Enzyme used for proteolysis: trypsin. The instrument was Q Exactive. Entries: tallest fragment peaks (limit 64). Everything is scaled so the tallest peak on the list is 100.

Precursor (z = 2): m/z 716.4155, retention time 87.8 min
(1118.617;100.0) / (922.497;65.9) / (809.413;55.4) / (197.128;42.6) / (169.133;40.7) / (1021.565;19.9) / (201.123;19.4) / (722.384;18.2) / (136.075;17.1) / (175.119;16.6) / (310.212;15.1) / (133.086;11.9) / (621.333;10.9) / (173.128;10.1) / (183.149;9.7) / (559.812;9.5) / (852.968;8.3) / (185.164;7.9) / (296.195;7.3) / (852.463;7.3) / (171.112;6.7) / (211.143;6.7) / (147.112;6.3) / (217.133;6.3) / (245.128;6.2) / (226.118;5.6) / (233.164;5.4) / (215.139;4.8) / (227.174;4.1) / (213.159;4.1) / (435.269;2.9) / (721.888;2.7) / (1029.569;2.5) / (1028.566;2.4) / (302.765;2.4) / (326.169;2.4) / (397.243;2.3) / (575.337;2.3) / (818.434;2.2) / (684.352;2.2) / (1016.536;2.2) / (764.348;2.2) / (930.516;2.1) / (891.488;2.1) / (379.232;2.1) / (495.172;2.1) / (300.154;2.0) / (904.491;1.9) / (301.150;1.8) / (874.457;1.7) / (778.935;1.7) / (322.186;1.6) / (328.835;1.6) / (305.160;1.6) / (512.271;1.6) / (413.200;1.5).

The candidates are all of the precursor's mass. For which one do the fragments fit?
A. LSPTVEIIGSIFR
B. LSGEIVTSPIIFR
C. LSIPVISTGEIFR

C fits best.

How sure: almost certain, 99%
Annotated peaks:
169.133: internal PV-CO
173.128: a2
175.119: y1
183.149: internal IP-CO
185.164: internal VI-CO
197.128: internal PV
201.123: b2
211.143: internal IP
213.159: internal VI
296.195: b3-H2O
300.154: internal GEI
305.160: y2-NH3
310.212: internal IPV
322.186: y2
397.243: internal SIPV
435.269: y3
559.812: y10^2
621.333: y5
722.384: y6
809.413: y7
904.491: y8-H2O
922.497: y8
1021.565: y9
1118.617: y10